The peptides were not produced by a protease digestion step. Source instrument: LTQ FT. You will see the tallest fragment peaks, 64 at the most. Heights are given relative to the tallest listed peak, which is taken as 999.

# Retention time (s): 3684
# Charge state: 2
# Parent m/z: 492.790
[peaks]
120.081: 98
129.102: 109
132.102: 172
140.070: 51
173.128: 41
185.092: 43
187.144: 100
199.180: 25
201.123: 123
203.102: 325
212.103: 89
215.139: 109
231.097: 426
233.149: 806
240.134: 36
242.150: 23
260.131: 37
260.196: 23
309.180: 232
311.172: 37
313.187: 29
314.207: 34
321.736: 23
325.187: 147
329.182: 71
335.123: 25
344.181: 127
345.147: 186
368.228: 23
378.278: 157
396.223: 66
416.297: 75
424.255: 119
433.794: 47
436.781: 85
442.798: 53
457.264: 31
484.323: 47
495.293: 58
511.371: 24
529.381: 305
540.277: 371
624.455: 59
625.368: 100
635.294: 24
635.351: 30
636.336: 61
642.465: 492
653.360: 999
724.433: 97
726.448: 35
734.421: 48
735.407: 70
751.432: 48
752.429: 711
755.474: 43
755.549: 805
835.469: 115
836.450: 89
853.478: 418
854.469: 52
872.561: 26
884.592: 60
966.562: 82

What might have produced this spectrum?
KEAPNIVTL, probability 99%

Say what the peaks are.
132.10: y1 | 173.13: int(VT-28) | 201.12: int(VT) | 212.10: int(PN) | 215.14: y2-18 | 233.15: y2 | 240.13: b2-18 | 311.17: b3-18 | 314.21: y3-18 | 325.19: int(PNI) | 329.18: b3 | 396.22: int(APNI) | 424.26: int(PNIV) | 540.28: b5 | 625.37: a6 | 635.35: b6-18 | 636.34: b6-17 | 653.36: b6 | 724.43: a7 | 734.42: b7-18 | 735.41: b7-17 | 752.43: b7 | 835.47: b8-18 | 836.45: b8-17 | 853.48: b8

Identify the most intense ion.
The ion b6 gives the peak at m/z 653.360; it corresponds to the first 6 residues (KEAPNI), charge 1+.